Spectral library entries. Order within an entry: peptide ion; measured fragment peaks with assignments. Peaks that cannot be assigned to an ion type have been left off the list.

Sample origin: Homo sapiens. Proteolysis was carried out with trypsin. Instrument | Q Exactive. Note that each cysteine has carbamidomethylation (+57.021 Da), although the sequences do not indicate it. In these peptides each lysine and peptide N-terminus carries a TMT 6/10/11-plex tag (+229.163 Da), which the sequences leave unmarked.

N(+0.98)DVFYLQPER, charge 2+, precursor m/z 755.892
112.086 96 immonium R-NH3
120.080 397 immonium F
136.076 642 immonium Y
158.092 134 y1-NH3
175.119 539 y1
230.170 999 whole tag
287.134 75 y2-NH3
345.196 642 b1
362.170 93 int. DVF
384.187 300 y3-NH3
401.213 217 y3
460.224 257 b2
559.292 134 b3
642.358 65 y5
678.364 163 a4
706.360 428 b4
841.426 88 a5
869.421 362 b5
952.486 129 y7
1051.554 242 y8
1166.581 269 y9
Reliability: 0.99

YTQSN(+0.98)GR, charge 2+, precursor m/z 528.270
112.087 65 immonium R-NH3
136.076 73 immonium Y
157.108 17 y1-H2O
158.092 187 y1-NH3
175.119 186 y1
198.087 41 int. QS-H2O
215.113 127 y2-NH3
216.097 11 int. QS
230.113 41 int. TQ
230.170 396 whole tag
232.140 999 y2
329.156 43 y3-H2O
330.140 46 y3-NH3
347.166 73 y3
365.238 114 a1
393.233 178 b1
417.173 32 y4-NH3
434.199 23 y4
466.285 47 a2
476.271 33 b2-H2O
494.280 122 b2
562.258 14 y5
594.345 37 a3
604.329 17 b3-H2O
622.339 99 b3
663.304 37 y6
681.377 30 a4
709.371 41 b4
824.396 107 b5
Reliability: 0.99

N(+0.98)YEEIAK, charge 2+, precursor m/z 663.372
136.076 302 immonium Y
230.170 999 whole tag
345.196 503 b1
376.275 438 y1
422.156 47 int. YEE
447.312 296 y2
480.265 159 a2
508.260 139 b2
560.396 183 y3
609.308 131 a3
637.301 326 b3
689.440 108 y4
738.349 294 a4
766.344 722 b4
818.478 64 y5
851.431 101 a5
879.427 215 b5
950.465 106 b6
981.541 109 y6
Reliability: 0.99

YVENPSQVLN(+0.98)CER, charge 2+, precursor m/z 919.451
133.042 59 immonium C(cam)
136.075 49 immonium Y
158.092 51 y1-NH3
175.118 245 y1
230.169 999 whole tag
287.134 26 y2-NH3
290.080 27 int. CE
295.139 25 int. PSQ-H2O
304.161 38 y2
313.150 28 int. PSQ
365.237 147 a1
393.232 288 b1
412.219 57 int. PSQV
447.165 71 y3-NH3
464.191 617 y3
464.306 48 a2
492.300 118 b2
562.192 62 y4-NH3
579.218 186 y4
593.349 54 a3
621.342 183 b3
692.305 27 y5
707.392 63 a4
735.384 189 b4
1019.529 41 a7
1047.528 60 b7
1103.513 82 y9
Reliability: 0.99

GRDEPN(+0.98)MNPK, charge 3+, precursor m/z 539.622
112.087 46 immonium R-NH3
213.087 167 int. PN(+0.98)
222.149 104 b2 2+
230.170 922 whole tag
237.167 47 y2 2+
279.663 441 b3 2+
287.191 49 b1
344.184 276 b4 2+
376.275 461 y1
392.710 134 b5 2+
426.265 57 b2-NH3
450.224 704 b6 2+
473.327 999 y2
541.292 407 b3-NH3
558.318 78 b3
570.346 51 y3-NH3
587.370 113 y3
670.333 394 b4-NH3
718.410 311 y4
882.414 110 b6-NH3
899.440 108 b6
Reliability: 0.99